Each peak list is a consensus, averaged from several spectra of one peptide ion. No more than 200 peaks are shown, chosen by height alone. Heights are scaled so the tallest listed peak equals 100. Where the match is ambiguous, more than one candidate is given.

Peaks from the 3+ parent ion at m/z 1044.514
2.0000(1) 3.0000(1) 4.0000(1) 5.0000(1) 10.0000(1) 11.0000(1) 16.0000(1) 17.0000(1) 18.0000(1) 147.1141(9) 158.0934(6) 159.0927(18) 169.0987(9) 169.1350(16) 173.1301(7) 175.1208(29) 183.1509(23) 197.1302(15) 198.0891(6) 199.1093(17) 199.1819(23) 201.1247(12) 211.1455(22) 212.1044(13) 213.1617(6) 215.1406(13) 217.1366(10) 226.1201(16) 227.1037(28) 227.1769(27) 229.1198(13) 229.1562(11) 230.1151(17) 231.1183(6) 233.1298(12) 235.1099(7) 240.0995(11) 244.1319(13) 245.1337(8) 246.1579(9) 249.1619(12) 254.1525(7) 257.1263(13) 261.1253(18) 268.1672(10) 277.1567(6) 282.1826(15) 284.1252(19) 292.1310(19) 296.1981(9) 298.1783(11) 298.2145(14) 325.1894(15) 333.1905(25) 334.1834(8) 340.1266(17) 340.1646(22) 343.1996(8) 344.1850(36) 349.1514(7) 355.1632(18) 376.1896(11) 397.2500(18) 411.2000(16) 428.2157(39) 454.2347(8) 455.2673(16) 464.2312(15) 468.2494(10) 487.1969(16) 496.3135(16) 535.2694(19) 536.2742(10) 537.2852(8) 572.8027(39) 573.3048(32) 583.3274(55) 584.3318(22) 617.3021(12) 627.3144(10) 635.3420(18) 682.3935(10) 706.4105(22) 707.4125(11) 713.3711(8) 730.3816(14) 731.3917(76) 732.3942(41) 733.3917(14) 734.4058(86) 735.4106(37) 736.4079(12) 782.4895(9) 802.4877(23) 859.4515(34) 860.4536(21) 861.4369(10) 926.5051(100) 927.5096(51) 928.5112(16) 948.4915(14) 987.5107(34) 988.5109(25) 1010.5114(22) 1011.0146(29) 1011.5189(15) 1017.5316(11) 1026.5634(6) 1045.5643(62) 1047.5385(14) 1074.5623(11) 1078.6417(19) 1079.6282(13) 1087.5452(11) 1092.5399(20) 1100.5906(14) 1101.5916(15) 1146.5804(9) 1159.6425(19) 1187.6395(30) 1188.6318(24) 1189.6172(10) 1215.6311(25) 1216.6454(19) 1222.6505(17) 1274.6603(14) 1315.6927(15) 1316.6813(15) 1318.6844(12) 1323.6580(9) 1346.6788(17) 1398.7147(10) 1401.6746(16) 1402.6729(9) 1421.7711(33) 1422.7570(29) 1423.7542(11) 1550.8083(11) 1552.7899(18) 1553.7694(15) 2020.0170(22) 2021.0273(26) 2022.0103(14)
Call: QTLYQLMDGLNTFYQQSLQQPVAMSAR [99%]
Modifications: none; Calculated mass: 3130.5216 Da; Residues whose order the peaks leave open: Q1-T2, Y4-Q15, Q16-S17, P21-V22
Annotation: 175.1208 y1 +R; 246.1579 y2 +A; 333.1905 y3 +S; 464.2312 y4 +M; 535.2694 y5 +A; 731.3917 y7 +PV; 859.4515 y8 +Q; 987.5107 y9 +Q; 1100.5906 y10 +L; 1315.6927 y12 +QS; 230.1151 b2 +QT; 343.1996 b3 +L; 158.0934 y1-NH3; 212.1044 b2-H2O; 325.1894 b3-H2O; 617.3021 b5-NH3; 730.3816 b6-NH3; 268.1672 int(PVA); 231.1183 b2 M+1; 536.2742 y5 M+1; 732.3942 y7 M+1; 733.3917 y7 M+2; 860.4536 y8 M+1; 988.5109 y9 M+1; 1101.5916 y10 M+1; 1316.6813 y12 M+1

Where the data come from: Derived from Escherichia coli. Precursor fragmentation: HCD.